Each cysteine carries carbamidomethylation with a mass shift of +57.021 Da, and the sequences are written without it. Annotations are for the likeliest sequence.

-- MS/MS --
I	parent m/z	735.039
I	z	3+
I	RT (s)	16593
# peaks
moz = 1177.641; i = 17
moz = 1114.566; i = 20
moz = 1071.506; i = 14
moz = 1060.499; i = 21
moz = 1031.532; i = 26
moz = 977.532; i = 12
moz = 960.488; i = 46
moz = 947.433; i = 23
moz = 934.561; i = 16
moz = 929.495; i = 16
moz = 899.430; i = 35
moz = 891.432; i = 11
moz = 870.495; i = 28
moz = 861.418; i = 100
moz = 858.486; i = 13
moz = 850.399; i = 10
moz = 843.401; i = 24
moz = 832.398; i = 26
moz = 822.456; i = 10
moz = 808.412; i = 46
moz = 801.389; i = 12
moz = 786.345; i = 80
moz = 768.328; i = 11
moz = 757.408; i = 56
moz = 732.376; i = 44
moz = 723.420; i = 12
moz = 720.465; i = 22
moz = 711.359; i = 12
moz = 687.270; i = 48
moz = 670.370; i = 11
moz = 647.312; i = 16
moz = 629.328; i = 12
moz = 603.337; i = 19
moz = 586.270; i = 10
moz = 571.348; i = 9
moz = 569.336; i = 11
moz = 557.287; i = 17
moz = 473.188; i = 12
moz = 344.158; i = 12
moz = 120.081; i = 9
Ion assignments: 473.19 = internal-EDEV, 571.35 = b5, 603.34 = y5, 732.38 = y6, 757.41 = b7, 843.40 = y7-H2O, 861.42 = y7, 870.50 = b8, 899.43 = b16-NH3++, 960.49 = y8, 1071.51 = y9-H2O, 1114.57 = b10
Possible sequences:
* SLKELDALEDEVEEDVLEK: 0.90
Modifications: none
Monoisotopic mass: 2202.0791 Da
Share of listed intensity explained: 43%
Cleavages seen: 8 of 18
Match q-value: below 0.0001
Organism: Toxoplasma gondii
Observed mass: 2202.095 Da

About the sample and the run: Species in the dataset: Homo sapiens and Toxoplasma gondii RH. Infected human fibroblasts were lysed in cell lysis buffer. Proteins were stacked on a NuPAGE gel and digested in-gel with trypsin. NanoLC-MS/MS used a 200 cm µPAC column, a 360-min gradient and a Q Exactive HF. Recorded for this sample: strain: RH AP2XII-1 mAID / AP2XI-2 mAID; material: infected human foreskin fibroblast cells; genotype: AP2XII-1 and AP2XI-2 conditional double knockdown (auxin-inducible degron); treatment: indole-3-acetic acid (AP2 depletion); time: 48 h; medium: DMEM with 10% fetal bovine serum. The proteins underwent trypsin digestion. The data come from Q Exactive HF.